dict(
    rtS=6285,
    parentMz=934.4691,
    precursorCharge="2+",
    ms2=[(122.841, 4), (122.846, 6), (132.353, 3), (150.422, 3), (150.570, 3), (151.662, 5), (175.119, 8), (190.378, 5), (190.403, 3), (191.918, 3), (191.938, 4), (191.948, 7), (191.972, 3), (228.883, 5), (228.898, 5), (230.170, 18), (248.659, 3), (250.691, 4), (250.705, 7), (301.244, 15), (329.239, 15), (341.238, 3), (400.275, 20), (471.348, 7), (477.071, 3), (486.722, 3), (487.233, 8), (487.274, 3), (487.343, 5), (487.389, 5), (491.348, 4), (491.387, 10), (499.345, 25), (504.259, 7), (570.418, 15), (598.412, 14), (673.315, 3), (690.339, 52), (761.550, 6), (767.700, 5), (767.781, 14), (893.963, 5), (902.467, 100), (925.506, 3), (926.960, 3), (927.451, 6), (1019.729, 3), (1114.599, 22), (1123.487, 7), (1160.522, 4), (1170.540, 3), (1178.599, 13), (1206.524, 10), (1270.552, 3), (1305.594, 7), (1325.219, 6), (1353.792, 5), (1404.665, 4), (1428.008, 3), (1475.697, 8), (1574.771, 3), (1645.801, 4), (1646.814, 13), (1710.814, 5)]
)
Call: [+229.1629]-VAVVM[+15.9949]GSSSDWPTMR - 0.99
PTMs: a TMT 6/10/11-plex tag on the N-terminus and oxidation on M5 | Formula: C77[13C]4H131N20[15N]O25S2 | Calculated monoisotopic mass: 1866.9171 Da | Precursor error: +3.5 ppm | Source protein: N5-carboxyaminoimidazole ribonucleotide mutase (purE, A0A7Y7QFD8) | Species: Lacticaseibacillus rhamnosus | Neutral mass: 1866.924 Da
Assignments: y1 175.119; y4 504.259; y5 690.339; y10 1123.487; b1 329.239; b2 400.275; b3 499.345; b4 598.412; b10 1178.599; y4-NH3 487.233; y5-NH3 673.315; y11-CH4SO 1206.524; y12-CH4SO 1305.594; y13-CH4SO 1404.665; y14-CH4SO 1475.697; b10-CH4SO 1114.599; a1 301.244; a3 471.348; a4 570.418; parent-CH4SO++ 902.467; tag ion 230.170

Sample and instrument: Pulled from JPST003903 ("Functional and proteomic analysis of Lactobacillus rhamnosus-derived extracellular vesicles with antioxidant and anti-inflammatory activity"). Sample organism: Lacticaseibacillus rhamnosus. The digesting enzyme was trypsin. Fragmentation used: HCD.